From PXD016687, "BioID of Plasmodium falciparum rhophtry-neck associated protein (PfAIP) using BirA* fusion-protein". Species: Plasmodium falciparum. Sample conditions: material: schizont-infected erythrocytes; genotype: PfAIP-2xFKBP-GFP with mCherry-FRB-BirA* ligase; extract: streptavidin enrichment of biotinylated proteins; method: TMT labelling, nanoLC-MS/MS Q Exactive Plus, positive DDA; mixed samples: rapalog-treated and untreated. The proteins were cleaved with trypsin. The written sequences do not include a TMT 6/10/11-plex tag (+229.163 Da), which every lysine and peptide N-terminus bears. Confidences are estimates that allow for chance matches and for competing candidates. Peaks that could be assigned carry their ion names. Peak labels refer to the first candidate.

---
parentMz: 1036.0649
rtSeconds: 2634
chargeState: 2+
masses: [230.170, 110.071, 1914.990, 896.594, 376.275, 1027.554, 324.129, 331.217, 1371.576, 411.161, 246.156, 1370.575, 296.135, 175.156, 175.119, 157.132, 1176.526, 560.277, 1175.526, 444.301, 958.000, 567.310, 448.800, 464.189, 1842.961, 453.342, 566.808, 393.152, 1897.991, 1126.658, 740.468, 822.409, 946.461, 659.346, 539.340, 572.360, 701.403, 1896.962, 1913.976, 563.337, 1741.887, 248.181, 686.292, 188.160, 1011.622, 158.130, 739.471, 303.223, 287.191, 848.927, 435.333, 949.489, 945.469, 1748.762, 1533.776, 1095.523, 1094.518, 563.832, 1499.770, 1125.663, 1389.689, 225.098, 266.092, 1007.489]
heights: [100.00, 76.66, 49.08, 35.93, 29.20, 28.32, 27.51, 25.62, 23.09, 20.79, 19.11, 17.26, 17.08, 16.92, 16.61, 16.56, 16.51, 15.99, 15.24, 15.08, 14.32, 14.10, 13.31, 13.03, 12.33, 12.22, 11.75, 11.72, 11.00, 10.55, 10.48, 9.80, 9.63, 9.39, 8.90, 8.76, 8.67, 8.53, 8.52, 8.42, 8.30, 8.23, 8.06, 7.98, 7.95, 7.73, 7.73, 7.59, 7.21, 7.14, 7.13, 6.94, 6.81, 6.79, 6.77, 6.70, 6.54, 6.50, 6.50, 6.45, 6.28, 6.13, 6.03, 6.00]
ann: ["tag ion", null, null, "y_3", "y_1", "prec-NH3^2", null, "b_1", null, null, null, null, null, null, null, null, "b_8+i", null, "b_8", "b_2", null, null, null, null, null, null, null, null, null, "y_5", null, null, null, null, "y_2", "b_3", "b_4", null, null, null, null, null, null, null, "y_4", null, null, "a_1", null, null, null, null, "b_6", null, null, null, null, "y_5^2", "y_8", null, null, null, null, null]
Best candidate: TLQEEDN[+0.9840]DKYK (prob. 85%)
Modifications: deamidation on N7 | Formula: C82[13C]12H150N17[15N]3O31 | Calculated mass: 2070.1090 Da | Precursor mass error: +3.0 ppm | Cleavages seen: 9 of 10 | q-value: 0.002 | Taxon: Plasmodium falciparum | Neutral mass: 2070.115 Da | Order not shown by the fragments: E5-D6